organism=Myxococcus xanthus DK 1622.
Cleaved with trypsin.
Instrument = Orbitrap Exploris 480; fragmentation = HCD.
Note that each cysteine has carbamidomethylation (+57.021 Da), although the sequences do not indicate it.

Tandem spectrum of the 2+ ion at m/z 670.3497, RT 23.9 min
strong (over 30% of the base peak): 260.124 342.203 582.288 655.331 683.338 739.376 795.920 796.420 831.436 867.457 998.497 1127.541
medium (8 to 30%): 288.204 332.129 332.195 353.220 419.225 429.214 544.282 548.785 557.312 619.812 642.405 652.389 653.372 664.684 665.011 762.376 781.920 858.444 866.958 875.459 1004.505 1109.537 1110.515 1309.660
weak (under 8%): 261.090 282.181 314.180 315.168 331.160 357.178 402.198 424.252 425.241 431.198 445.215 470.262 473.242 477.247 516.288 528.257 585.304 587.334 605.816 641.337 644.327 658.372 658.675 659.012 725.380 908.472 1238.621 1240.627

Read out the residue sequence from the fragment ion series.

The precursor is at m/z 670.3497, its charge is 2+, and its neutral mass is 1338.685 Da.

Reading the y ions from the C-terminus, with water plus a proton (19.018) as the start:
y 332.195: +313.177 = a gap (residues unknown)
y 419.225: +87.030 = S
y 582.288: +163.063 = Y
y 683.338: +101.050 = T
y 796.420: +113.082 = L/I
y 867.457: +71.037 = A
y 998.497: +131.040 = M
y 1127.541: +129.044 = E
y 1240.627: +113.086 = L/I
From the last y ion to the whole peptide (MH+): 99.07 = V

The b series goes from the N-terminus, and its starting value is a proton (1.007):
b 342.203: +341.196 = a gap (residues unknown)
b 473.242: +131.039 = M
b 544.282: +71.040 = A

Result: VLEMALTYS<gap 313.177>, incomplete where a mass is shown. Leu and Ile weigh the same, so both are written L.

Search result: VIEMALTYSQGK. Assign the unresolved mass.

- QGK: calculated 313.175, observed 313.177
Calculated mass 1338.685 Da; observed 1338.685 Da.

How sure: 99%
Fragment assignments: 261.090 = EM internal | 314.180 = y3-H2O | 315.168 = y3-NH3 | 332.129 = EMA internal | 332.195 = y3 | 342.203 = b3 | 402.198 = y4-NH3 | 419.225 = y4 | 445.215 = IEMA internal | 473.242 = b4 | 516.288 = a5 | 544.282 = b5 | 582.288 = y5 | 683.338 = y6 | 796.420 = y7 | 867.457 = y8 | 998.497 = y9 | 1109.537 = y10-H2O | 1110.515 = y10-NH3 | 1127.541 = y10 | 1240.627 = y11
Looks chimeric with: KDGQYGLIEPHAPAIAATGT, 3+, precursor 670.68. Ions: 762.376 = b7 | 875.459 = b8 | 1004.505 = b9 | 1238.621 = b11 | 1309.660 = b12